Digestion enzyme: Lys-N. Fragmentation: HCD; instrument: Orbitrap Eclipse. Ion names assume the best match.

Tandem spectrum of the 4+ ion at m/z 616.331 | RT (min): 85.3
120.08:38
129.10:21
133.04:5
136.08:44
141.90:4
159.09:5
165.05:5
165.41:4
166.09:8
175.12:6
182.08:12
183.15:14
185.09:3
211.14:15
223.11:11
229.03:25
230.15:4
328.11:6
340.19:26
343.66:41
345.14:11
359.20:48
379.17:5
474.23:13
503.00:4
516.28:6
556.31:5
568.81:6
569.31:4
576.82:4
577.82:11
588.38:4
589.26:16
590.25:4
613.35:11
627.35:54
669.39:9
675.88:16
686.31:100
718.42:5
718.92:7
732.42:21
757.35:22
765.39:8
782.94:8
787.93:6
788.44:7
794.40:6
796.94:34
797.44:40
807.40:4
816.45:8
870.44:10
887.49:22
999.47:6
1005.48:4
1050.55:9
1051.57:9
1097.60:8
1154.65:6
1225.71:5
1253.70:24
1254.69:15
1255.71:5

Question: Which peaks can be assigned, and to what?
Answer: 175.12 (y1+), 359.20 (y3+), 474.23 (y4+), 589.26 (y5+), 686.31 (y6+), 343.66 (y6++), 757.35 (y7+), 379.17 (y7++), 870.44 (y8+), 999.47 (y9+), 1097.60 (b9+), 1154.65 (b10+), 577.82 (b10++), 1253.70 (b11+), 627.35 (b11++), 675.88 (b12++), 732.42 (b13++), 796.94 (b14++), 568.81 (b10-H2O++), 569.31 (b10-NH3++), 787.93 (b14-H2O++), 788.44 (b14-NH3++), 1225.71 (a11+), 183.15 (PI-CO internal), 185.09 (PS internal), 211.14 (PI internal), 328.11 (PDD internal), 340.19 (PIE internal), 159.09 (imm. W), 797.44 (b14++ iso1)

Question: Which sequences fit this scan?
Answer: KPRISWLTN[Deamidated]GVPIEIAPDDPSR - 0.90

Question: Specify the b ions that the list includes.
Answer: b9, b10, b11, b12, b13 and b14.

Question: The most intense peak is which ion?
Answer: Ion: y6+. m/z: 686.31. Corresponds to the last 6 residues (PDDPSR), charge 1+.

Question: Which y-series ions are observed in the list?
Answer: y1, y3, y4, y5, y6, y7, y8 and y9.